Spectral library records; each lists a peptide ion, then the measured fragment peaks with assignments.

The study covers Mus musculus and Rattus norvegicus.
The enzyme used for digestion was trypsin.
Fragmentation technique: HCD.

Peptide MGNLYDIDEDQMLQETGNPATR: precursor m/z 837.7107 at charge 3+
101.071 19 imm. Q
104.053 29 imm. M
110.071 13
120.081 14
129.102 37
136.075 22 imm. Y
173.128 11
175.119 33 y1
201.123 14
242.149 18 int LQ
245.076 14 int DE
258.109 16 int QE
276.165 30 y2
302.380 25
303.112 39 b3
388.200 19 a4
403.196 15
416.194 24 b4
427.229 11 y4-NH3
444.256 62 y4
478.233 19 y9-H2O²⁺
488.161 12 int DEDQ
547.226 12
558.296 16 y5
615.320 81 y6
694.286 16 b6
716.369 95 y7
730.339 13
790.343 10 b7-NH3
807.369 19 b7
827.398 20 y8-H2O
845.409 100 y8
906.391 14
955.460 14 y9-H2O
956.436 31 y9-NH3
973.469 91 y9
976.468 10
1086.546 28 y10
1115.575 22
1294.522 16 b11
Confidence: 99%

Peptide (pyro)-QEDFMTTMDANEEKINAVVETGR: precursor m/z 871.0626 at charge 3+
110.071 10
120.081 100 imm. F
129.102 16
136.075 19
175.119 11 y1
185.165 21
213.160 16
235.107 9
241.081 9 b2
262.118 11
356.108 25 b3
387.164 11
456.252 13
462.228 14 y4
475.182 30 a4
503.176 45 b4
515.225 10
561.295 21 y5
586.259 12
602.306 14
660.366 13 y6
731.390 19
765.394 14 y14²⁺
799.375 17
822.910 14 y15²⁺
829.451 24
845.444 29 y8
876.428 15
888.428 16 y16²⁺
901.478 15
938.953 20 y17²⁺
942.537 14
956.466 9
958.527 19 y9
967.514 13
980.971 9 y18-NH3²⁺
989.477 32 y18²⁺
1026.509 8
1054.990 10 y19²⁺
1086.629 12 y10
Confidence: 99%

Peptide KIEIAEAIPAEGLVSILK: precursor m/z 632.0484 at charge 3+
102.055 12 imm. E
104.053 11
110.071 35
120.081 23
129.102 44 y1-H2O
130.086 12 y1-NH3
136.075 13
141.102 37 int PA-CO
147.113 28 y1
169.097 44 int PA
175.119 16
186.124 12
199.181 11
201.123 12 int SI
260.197 15 y2
298.139 30 int PAE
325.151 12
385.208 12 int IAEA
442.255 21
456.292 12
460.312 23 y4
468.241 15 int PAEGL
513.812 97 y10²⁺
514.822 12
555.350 13 b5
559.383 17 y5
567.316 11 int PAEGLV
627.338 12
662.882 13
684.393 33 b6
727.434 14 a7
729.486 35 y7
746.445 13
755.428 100 b7
840.517 19 y8-H2O
858.528 43 y8
868.513 52 b8
883.500 20
929.562 36 y9
1026.616 82 y10
Confidence: 99%